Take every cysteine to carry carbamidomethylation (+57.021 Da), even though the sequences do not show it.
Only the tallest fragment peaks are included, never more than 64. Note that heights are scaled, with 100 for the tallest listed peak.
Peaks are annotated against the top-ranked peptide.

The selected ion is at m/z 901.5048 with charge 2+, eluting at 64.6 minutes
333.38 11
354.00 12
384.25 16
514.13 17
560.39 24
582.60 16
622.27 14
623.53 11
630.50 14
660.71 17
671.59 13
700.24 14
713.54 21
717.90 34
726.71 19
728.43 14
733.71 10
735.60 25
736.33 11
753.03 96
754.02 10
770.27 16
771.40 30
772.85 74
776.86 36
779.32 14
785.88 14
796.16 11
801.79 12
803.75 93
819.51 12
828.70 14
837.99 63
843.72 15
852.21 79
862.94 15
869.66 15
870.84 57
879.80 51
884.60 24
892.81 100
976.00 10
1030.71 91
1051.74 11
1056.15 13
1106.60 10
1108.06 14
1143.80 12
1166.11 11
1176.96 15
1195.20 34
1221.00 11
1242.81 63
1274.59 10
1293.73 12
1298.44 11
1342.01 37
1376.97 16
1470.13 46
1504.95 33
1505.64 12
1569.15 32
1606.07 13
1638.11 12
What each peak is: 333.38 y(3) +VSK, 560.39 y(5) +VQ, 772.85 y(7) +LV, 1108.06 y(10) +VVD(+21.98), 1293.73 y(12) +VS, 1504.95 y(14) +PN, 753.03 y(14)++, 1606.07 y(15) +T, 803.75 y(15)++, 852.21 y(16)++ +P, 1030.71 b(10), 1143.80 b(11) +L, 1242.81 b(12) +V, 1342.01 b(13) +V, 1470.13 b(14) +Q, 1569.15 b(15) +V, 1176.96 y(11)-H2O, 1638.11 b(16)-H2O, 892.81 precursor-H2O++
First choice: VPTPNVSVVDLVVQVSK plus a sodium ion in place of a proton (+21.982 Da), site not determined (0.90)
Measured neutral mass: 1800.995 Da

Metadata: The sample was sourced from Arabidopsis thaliana. Recorded for this sample: material: plasma membrane fraction, GFP-trap co-immunoprecipitate. Proteolytic enzyme: trypsin. Instrument = LTQ Orbitrap Elite; fragmentation = CID. Low-resolution MS/MS; allow 0.5 m/z on fragment masses.